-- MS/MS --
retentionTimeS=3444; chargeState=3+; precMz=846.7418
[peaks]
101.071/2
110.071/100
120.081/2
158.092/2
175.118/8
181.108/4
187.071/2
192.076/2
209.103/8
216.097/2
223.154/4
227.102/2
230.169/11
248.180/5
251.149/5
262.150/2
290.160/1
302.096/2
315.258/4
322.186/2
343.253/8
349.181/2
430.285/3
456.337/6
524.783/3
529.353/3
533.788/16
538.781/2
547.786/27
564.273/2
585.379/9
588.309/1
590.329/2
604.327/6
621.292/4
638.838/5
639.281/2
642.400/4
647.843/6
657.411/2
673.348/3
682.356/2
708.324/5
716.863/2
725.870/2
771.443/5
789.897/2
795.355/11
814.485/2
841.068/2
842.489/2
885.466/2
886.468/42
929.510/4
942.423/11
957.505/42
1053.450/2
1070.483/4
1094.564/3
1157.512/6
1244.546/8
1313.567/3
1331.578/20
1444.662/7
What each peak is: {"101.071": "imm. Q", "110.071": "imm. H", "120.081": "imm. F", "158.092": "y1-NH3+", "175.118": "y1+", "181.108": "AH-CO internal", "187.071": "EG internal", "209.103": "AH internal", "216.097": "SQ internal", "223.154": "HL-CO internal", "230.169": "tag ion", "251.149": "HL internal", "262.150": "y2+", "302.096": "GED internal", "315.258": "a1+", "322.186": "AHL internal", "343.253": "b1+", "349.181": "y3+", "456.337": "b2+", "538.781": "b8-H2O++", "547.786": "b8++", "564.273": "y5+", "585.379": "b3+", "604.327": "b9++", "621.292": "y6+", "638.838": "b10-H2O++", "642.400": "b4+", "647.843": "b10++", "682.356": "b11-H2O++", "708.324": "y7+", "725.870": "b12-H2O++", "771.443": "b5+", "789.897": "b13-H2O++", "795.355": "y8+", "841.068": "prec-NH3+++", "886.468": "b6+", "929.510": "a7+", "942.423": "y9+", "957.505": "b7+", "1053.450": "y10-NH3+", "1070.483": "y10+", "1094.564": "b8+", "1157.512": "y11+", "1244.546": "y12+", "1313.567": "y13-H2O+", "1331.578": "y13+", "1444.662": "y14+"}
Rank 1: (tmt)-LLEGEDAHLSSSQFSSGSQSSR (99%)
Modified residues: a TMT 6/10/11-plex tag on the N-terminus
Chemical formula: C102[13C]4H169N30[15N]O41
Monoisotopic mass: 2537.2197 Da
Mass error: -6.3 ppm
Intensity explained: 89%
Measured neutral mass: 2537.204 Da
Stretches of unproven order: S18-Q19

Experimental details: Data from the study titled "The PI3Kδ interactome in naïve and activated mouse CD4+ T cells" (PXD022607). Sample species: Mus musculus. Sample conditions: material: CD4+ T cell blasts; extract: streptavidin affinity purification; mixed: p110δ-AviTag vs control pull-down, unstimulated vs TCR-stimulated. Proteolytic enzyme: trypsin. Precursors were fragmented using HCD; instrument: Q Exactive Plus.